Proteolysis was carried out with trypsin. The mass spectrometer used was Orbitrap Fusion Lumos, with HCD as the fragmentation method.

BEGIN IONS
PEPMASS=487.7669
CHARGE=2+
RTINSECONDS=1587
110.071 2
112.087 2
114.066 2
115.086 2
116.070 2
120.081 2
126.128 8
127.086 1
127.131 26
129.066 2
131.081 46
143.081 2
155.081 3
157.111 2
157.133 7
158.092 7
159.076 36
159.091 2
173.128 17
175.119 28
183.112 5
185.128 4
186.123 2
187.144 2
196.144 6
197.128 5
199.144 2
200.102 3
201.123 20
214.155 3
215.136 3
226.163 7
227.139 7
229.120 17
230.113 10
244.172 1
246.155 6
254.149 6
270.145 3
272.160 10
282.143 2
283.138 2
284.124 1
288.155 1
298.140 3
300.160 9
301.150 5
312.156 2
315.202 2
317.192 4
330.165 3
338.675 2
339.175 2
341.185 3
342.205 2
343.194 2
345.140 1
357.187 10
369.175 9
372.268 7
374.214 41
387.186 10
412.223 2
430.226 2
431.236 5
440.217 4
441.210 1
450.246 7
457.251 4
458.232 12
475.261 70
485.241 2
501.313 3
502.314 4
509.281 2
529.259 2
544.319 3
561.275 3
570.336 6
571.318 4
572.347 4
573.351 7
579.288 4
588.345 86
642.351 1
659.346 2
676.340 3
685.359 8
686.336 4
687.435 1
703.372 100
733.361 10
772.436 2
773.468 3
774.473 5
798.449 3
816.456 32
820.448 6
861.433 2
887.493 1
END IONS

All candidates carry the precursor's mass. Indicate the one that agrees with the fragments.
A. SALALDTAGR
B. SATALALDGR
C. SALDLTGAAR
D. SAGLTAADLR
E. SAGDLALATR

Choice C (SALDLTGAAR). Matched b and y ions: 8 for A, 4 for B, 12 for C, 5 for D and 4 for E.

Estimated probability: 99%
Interpreted peaks: 112.09 (imm R-NH3) | 115.09 (int. AA-CO) | 129.07 (int. GA) | 131.08 (a2) | 143.08 (int. AA) | 157.13 (int. AL-CO) | 158.09 (y1-NH3) | 159.08 (b2) | 175.12 (y1) | 185.13 (int. AL) | 187.14 (int. LT-CO) | 197.13 (int. LT-H2O) | 200.10 (int. GAA) | 201.12 (int. LD-CO) | 215.14 (int. LT) | 229.12 (int. LD) | 230.11 (int. TGA) | 246.16 (y2) | 254.15 (b3-H2O) | 272.16 (b3) | 301.15 (int. TGAA) | 312.16 (int. DLT-H2O) | 317.19 (y3) | 330.17 (int. DLT) | 343.19 (int. LTGA) | 357.19 (y4-NH3) | 369.18 (b4-H2O) | 374.21 (y4) | 387.19 (b4) | 457.25 (y5-H2O) | 458.23 (y5-NH3) | 475.26 (y5) | 570.34 (y6-H2O) | 571.32 (y6-NH3) | 588.35 (y6) | 685.36 (y7-H2O) | 703.37 (y7) | 798.45 (y8-H2O) | 816.46 (y8) | 887.49 (y9)